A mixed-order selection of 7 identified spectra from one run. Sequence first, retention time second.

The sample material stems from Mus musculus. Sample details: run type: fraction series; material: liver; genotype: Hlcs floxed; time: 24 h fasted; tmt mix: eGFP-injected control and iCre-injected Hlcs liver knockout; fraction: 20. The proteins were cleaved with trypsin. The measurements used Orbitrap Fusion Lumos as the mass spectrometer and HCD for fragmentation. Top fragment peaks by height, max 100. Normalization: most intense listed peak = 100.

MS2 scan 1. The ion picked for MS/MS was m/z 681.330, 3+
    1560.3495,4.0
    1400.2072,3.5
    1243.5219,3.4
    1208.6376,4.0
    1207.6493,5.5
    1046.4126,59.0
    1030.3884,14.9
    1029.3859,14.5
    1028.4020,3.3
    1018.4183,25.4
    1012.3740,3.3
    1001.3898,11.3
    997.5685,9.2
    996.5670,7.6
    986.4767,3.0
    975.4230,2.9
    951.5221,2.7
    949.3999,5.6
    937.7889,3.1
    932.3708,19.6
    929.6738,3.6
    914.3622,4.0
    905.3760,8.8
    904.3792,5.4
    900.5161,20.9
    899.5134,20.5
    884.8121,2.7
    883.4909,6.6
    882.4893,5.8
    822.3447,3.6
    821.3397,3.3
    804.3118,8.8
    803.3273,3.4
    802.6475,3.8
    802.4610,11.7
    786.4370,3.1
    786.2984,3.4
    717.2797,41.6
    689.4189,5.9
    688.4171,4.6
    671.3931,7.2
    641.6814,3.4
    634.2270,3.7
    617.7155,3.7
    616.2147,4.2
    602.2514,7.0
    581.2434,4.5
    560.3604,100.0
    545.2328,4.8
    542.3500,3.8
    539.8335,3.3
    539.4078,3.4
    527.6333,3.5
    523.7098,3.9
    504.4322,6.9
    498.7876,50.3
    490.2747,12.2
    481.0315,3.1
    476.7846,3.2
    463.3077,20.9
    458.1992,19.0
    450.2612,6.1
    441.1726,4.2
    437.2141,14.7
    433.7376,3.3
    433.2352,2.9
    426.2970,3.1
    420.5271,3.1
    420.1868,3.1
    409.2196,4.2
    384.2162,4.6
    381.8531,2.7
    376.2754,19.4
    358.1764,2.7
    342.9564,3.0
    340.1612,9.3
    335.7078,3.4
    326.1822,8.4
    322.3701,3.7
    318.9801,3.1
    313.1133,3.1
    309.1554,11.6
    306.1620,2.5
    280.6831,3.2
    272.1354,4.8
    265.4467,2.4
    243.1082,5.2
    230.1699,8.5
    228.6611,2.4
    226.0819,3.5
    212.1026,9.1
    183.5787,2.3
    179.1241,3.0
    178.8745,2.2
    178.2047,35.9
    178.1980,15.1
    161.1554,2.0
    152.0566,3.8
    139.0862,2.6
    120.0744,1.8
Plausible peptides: {"RDADSGDSQNPPNQPSK[TMT6plex]": "near certain, 99%"}
Peak identities:
- y3, 560.36
- b10, 1046.41
- y7^2+, 498.79
- b7, 717.28
- a10, 1018.42
- y6 iso1, 900.52
- y2, 463.31
- y6, 899.51
- b9, 932.37
- y1, 376.28
- b4, 458.20
- b10-NH3 iso1, 1030.39
- internal QNPP, 437.21
- b10-NH3, 1029.39
- y7-NH3^2+, 490.27
- y5, 802.46
- internal NPP, 309.16
- internal QNP, 340.16
- y7 iso1, 997.57
- internal NP, 212.10
- b8, 804.31
- intact tag, 230.17
- y7, 996.57
- y4-NH3, 671.39
- b6, 602.25
- y6^2+, 450.26
- y6-NH3, 882.49
- a9, 904.38
- internal QN, 243.11
- b5, 545.23
- b2, 272.14
- y4, 688.42
- b4-NH3, 441.17
- b9-H2O, 914.36
- b10^2+, 523.71
- y3-H2O, 542.35
- y4-H2O^2+, 335.71
- b8-H2O, 786.30
- b10-H2O, 1028.40
- y3^2+, 280.68
Elution time: 16.5 minutes

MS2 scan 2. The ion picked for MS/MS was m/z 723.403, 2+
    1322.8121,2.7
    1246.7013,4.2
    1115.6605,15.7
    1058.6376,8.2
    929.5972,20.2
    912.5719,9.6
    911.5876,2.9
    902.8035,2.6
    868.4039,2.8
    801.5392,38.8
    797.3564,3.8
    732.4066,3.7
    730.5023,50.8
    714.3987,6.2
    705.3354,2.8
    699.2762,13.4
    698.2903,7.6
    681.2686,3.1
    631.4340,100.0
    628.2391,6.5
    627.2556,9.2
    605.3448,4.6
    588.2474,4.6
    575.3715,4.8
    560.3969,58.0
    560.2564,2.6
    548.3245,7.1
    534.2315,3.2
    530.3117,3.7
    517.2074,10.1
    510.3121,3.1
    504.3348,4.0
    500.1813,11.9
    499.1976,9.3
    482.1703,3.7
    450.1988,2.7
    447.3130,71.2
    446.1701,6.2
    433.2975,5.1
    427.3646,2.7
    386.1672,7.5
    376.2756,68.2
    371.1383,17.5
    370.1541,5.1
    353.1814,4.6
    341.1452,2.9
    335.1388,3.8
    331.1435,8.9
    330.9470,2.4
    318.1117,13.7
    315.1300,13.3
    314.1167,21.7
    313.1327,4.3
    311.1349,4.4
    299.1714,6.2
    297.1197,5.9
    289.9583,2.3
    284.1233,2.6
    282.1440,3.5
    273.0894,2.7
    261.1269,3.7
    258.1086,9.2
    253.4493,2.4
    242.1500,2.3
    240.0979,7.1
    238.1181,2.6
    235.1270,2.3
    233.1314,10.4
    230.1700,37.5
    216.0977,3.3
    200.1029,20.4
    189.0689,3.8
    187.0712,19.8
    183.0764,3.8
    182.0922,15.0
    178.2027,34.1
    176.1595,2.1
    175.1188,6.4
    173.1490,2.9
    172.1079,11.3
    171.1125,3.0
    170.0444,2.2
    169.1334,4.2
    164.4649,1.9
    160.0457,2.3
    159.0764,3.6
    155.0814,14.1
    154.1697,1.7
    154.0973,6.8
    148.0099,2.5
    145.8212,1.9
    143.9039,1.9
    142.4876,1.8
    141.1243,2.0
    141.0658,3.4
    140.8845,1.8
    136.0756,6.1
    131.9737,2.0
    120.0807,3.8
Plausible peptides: {"QAMGEQAVALAK[TMT6plex]": "near certain, 99%"}
Peak identities:
- y4, 631.43
- y2, 447.31
- y1, 376.28
- y3, 560.40
- y5, 730.50
- y6, 801.54
- intact tag, 230.17
- b3-NH3, 314.12
- b2, 200.10
- y7, 929.60
- internal GE, 187.07
- b4-NH3, 371.14
- y9, 1115.66
- b2-H2O, 182.09
- internal MGE, 318.11
- b7-NH3, 699.28
- internal GEQ, 315.13
- b5-NH3, 500.18
- a2, 172.11
- b5, 517.21
- y7-NH3, 912.57
- b5-H2O, 499.20
- internal EQ, 258.11
- b6-H2O, 627.26
- b3, 331.14
- y8, 1058.64
- b7-H2O, 698.29
- internal GEQA, 386.17
- internal EQ-H2O, 240.10
- b6-NH3, 628.24
- internal MGEQ, 446.17
- precursor-H2O^2+, 714.40
- internal QAV, 299.17
- internal GEQ-H2O, 297.12
- b4-H2O, 370.15
- b3-H2O, 313.13
- y10, 1246.70
- b8-H2O, 797.36
- internal MG, 189.07
- b2-NH3, 183.08
- internal GE-CO, 159.08
- internal AV, 171.11
- b9-H2O, 868.40
- internal AVA, 242.15
Elution time: 46.8 minutes

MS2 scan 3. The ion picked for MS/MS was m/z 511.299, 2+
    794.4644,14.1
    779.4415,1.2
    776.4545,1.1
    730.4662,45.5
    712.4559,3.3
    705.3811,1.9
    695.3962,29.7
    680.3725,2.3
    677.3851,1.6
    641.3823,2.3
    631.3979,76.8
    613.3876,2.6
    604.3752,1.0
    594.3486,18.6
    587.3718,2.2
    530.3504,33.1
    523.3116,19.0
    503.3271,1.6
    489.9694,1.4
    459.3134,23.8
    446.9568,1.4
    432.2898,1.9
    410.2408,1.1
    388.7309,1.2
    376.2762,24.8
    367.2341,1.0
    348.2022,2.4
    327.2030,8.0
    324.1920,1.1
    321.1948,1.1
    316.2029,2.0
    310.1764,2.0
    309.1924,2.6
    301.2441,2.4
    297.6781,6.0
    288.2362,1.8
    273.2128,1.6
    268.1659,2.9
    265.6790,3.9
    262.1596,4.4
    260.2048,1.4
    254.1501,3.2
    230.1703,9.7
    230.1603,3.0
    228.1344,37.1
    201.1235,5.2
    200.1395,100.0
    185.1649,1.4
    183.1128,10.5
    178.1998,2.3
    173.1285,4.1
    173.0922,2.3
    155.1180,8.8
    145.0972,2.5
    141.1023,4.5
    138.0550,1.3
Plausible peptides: {"NIVTAM[Oxidation]K[TMT6plex]": "near certain, 99%"}
Peak identities:
- a2, 200.14
- y4-CH4SO, 631.40
- y5-CH4SO, 730.47
- b2, 228.13
- y3-CH4SO, 530.35
- y4, 695.40
- y1, 376.28
- y2-CH4SO, 459.31
- y2, 523.31
- y3, 594.35
- y5, 794.46
- internal VT-H2O, 183.11
- intact tag, 230.17
- b3, 327.20
- internal VT, 201.12
- internal VT-CO, 173.13
- b3-H2O, 309.19
- internal TA-CO, 145.10
- y4^2+, 348.20
- internal TA, 173.09
- y4-CH4SO^2+, 316.20
- b3-NH3, 310.18
- y4-H2O, 677.39
- y5-H2O^2+, 388.73
- y5-H2O, 776.45
- b4-H2O, 410.24
Elution time: 27.7 minutes

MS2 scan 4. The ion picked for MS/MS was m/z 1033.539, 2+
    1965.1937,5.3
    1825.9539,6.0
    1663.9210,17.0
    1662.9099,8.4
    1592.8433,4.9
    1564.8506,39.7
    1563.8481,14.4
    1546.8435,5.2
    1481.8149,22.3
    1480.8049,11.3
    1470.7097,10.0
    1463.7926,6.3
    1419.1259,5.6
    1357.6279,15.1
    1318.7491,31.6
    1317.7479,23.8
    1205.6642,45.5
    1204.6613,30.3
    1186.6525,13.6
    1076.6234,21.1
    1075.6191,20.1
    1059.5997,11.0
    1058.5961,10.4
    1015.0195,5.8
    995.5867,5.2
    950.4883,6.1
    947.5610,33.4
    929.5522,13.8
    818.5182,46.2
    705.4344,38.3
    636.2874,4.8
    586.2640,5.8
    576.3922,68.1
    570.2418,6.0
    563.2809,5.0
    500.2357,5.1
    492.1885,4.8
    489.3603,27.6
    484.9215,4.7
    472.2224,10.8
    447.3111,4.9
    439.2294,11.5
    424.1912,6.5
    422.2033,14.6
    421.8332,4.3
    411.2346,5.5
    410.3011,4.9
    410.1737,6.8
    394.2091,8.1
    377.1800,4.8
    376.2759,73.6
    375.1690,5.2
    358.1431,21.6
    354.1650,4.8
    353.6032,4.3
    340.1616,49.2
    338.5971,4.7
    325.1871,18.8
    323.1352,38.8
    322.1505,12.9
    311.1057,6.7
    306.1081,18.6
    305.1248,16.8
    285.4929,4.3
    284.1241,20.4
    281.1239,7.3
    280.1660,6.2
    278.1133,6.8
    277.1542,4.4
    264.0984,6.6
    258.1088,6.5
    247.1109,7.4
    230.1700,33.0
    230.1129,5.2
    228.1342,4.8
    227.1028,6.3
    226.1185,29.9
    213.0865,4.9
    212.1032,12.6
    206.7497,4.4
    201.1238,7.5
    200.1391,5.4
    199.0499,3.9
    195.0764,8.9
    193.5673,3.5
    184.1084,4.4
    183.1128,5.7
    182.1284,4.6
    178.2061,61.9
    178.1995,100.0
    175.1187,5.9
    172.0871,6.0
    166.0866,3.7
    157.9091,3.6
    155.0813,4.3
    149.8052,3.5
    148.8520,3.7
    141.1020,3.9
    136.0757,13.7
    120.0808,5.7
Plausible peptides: {"NPQVM[Oxidation]YLEQELESLK[TMT6plex]": "near certain, 99%"}
Peak identities:
- y1, 376.28
- y3, 576.39
- b3, 340.16
- y5, 818.52
- b3-NH3, 323.14
- y4, 705.43
- y6, 947.56
- intact tag, 230.17
- y9 iso1, 1318.75
- y8, 1204.66
- internal PQ, 226.12
- y2, 489.36
- y9, 1317.75
- y7 iso1, 1076.62
- y7, 1075.62
- internal PQV, 325.19
- b4-NH3, 422.20
- y11-CH4SO, 1563.85
- y6-H2O, 929.55
- immonium Y, 136.08
- y8-H2O, 1186.65
- b3-H2O, 322.15
- b2, 212.10
- b4, 439.23
- y10, 1480.80
- y7-NH3 iso1, 1059.60
- internal PQVM[Oxidation], 472.22
- y7-NH3, 1058.60
- b2-NH3, 195.08
- y12-CH4SO, 1662.91
- internal SL, 201.12
- internal VM[Oxidation], 247.11
- internal VM[Oxidation]Y, 410.17
- internal M[Oxidation]Y, 311.11
- internal EQ, 258.11
- internal M[Oxidation]YL, 424.19
- y10-NH3, 1463.79
- b5, 586.26
- internal SL-H2O, 183.11
- a4, 411.23
- internal QV-CO, 200.14
- internal QVM[Oxidation], 375.17
- internal EQ-CO, 230.11
- internal LEQE, 500.24
- internal QV, 228.13
- internal YL, 277.15
- a2, 184.11
Elution time: 72.7 minutes

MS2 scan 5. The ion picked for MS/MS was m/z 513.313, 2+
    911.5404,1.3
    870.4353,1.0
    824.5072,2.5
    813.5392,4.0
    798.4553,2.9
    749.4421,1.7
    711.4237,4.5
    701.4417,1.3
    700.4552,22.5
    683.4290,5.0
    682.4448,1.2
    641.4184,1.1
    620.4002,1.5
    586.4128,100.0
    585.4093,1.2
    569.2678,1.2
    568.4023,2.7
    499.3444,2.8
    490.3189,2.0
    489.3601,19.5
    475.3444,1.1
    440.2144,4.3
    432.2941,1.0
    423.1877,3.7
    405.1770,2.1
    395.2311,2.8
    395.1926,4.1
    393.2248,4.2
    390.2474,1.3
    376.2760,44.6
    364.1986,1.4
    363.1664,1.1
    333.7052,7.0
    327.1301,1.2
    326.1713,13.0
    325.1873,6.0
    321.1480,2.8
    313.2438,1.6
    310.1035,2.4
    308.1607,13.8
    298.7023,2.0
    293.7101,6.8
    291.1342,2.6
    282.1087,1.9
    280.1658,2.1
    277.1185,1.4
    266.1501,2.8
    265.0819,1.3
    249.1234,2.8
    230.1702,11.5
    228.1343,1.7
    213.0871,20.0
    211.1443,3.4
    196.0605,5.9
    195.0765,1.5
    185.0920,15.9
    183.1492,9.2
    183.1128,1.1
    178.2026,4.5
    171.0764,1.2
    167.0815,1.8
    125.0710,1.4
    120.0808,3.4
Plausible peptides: {"DPLNPIK[TMT6plex]": "near certain, 99%"}
Peak identities:
- y3, 586.41
- y1, 376.28
- y4, 700.46
- b2, 213.09
- y2, 489.36
- a2, 185.09
- b3-H2O, 308.16
- b3, 326.17
- intact tag, 230.17
- internal PL-CO, 183.15
- internal PLN, 325.19
- y4-NH3, 683.43
- b4, 440.21
- y5, 813.54
- b4-NH3, 423.19
- internal PL, 211.14
- y3-H2O, 568.40
- internal LN, 228.13
- b2-H2O, 195.08
- y4-H2O, 682.44
Elution time: 45.2 minutes

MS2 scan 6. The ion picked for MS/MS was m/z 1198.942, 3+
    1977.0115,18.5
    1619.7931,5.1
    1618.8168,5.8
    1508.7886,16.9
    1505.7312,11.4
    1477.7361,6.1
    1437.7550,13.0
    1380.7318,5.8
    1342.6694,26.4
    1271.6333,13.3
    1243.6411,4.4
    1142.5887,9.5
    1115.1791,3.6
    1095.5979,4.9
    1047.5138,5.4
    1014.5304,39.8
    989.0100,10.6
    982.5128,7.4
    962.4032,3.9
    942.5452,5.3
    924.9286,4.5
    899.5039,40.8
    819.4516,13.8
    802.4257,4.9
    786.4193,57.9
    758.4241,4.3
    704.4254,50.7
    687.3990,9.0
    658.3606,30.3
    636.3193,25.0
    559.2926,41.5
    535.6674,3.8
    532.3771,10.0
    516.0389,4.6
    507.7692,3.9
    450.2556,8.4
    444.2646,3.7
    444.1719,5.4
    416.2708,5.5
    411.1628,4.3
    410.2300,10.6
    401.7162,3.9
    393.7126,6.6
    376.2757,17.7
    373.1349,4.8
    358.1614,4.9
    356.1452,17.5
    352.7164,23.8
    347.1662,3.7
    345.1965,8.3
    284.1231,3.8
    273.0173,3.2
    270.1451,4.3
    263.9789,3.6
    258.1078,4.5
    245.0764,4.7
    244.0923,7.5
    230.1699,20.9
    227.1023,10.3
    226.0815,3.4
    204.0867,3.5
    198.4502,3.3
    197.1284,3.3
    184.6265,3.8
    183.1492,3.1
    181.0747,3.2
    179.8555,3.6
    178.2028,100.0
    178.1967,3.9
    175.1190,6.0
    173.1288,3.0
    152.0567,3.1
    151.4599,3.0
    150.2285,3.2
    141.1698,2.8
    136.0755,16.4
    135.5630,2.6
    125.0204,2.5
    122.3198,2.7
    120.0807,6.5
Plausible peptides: {"[TMT6plex]-DVDVQIDQEAYLPEEIAGGVEIYN[Deamidated]GDRK[TMT6plex]": "near certain, 99%"}
Peak identities:
- b5, 786.42
- y4, 704.43
- b3, 559.29
- b6, 899.50
- b7, 1014.53
- b4, 658.36
- b10, 1342.67
- y4^2+, 352.72
- intact tag, 230.17
- y16, 1977.01
- y1, 376.28
- internal PEE, 356.15
- y12, 1508.79
- immonium Y, 136.08
- y5, 819.45
- b9, 1271.63
- y11, 1437.76
- b11, 1505.73
- y5^2+, 410.23
- y16^2+, 989.01
- internal PE, 227.10
- y2, 532.38
- b8, 1142.59
- y4-NH3, 687.40
- b1, 345.20
- internal DQ, 244.09
- y6, 982.51
- a11, 1477.74
- y10, 1380.73
- b12, 1618.82
- a2, 416.27
- internal DQEA, 444.17
- y7, 1095.60
- y5-NH3, 802.43
- internal DQE, 373.13
- internal QE, 258.11
- a9, 1243.64
- a5, 758.42
- y5-NH3^2+, 401.72
- b2, 444.26
Elution time: 70.8 minutes

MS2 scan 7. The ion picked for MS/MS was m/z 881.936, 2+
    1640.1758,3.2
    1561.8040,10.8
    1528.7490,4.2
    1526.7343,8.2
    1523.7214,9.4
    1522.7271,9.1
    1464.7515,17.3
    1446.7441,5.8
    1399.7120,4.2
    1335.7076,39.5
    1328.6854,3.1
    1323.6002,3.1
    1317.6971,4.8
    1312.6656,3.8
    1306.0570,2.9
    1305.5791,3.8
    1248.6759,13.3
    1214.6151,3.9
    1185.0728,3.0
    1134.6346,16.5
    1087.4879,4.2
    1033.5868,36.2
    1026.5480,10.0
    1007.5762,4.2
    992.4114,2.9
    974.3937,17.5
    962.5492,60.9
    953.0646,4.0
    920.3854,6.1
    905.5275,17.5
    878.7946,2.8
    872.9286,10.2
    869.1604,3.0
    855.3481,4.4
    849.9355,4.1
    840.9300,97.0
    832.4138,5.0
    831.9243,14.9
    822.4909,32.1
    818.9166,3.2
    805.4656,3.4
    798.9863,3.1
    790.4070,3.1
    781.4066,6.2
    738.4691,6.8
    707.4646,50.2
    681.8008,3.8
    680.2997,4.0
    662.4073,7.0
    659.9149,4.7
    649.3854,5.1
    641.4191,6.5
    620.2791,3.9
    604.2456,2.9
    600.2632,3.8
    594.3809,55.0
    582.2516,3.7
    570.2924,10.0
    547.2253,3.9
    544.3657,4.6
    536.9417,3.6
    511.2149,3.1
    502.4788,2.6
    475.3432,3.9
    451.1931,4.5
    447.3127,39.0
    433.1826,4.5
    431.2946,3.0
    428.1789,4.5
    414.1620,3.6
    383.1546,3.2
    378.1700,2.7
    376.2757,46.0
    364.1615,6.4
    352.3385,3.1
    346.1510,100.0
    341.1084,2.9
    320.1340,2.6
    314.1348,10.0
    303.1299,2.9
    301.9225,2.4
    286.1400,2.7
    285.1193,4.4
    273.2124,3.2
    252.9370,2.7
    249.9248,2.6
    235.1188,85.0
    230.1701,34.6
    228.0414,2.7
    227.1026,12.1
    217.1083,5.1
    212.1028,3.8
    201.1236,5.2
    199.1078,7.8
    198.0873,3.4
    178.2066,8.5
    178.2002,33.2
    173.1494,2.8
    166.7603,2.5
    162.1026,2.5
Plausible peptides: {"HPESNTAGM[Oxidation]DIFAK[TMT6plex]": "near certain, 99%"}
Peak identities:
- b3-H2O, 346.15
- b2, 235.12
- y7-CH4SO, 962.55
- y3, 594.38
- y4, 707.46
- y1, 376.28
- y11-CH4SO, 1335.71
- y2, 447.31
- y8-CH4SO, 1033.59
- intact tag, 230.17
- y5, 822.49
- y6-CH4SO, 905.53
- y12-CH4SO, 1464.75
- y9-CH4SO, 1134.63
- y10-CH4SO, 1248.68
- y13-CH4SO, 1561.80
- precursor-H2O^2+, 872.93
- internal PES, 314.13
- y7, 1026.55
- b3, 364.16
- b2-H2O, 217.11
- internal PESN, 428.18
- b4, 451.19
- b4-H2O, 433.18
- internal SNT-H2O, 285.12
- y11, 1399.71
- y12, 1528.75
- precursor-CH4SO^2+, 849.94
- b5-H2O, 547.23
- y10, 1312.67
- internal PESNTA, 600.26
- y5-NH3, 805.47
- b13-CH4SO, 1323.60
- b10-CH4SO, 992.41
- internal SNT, 303.13
Elution time: 41.7 minutes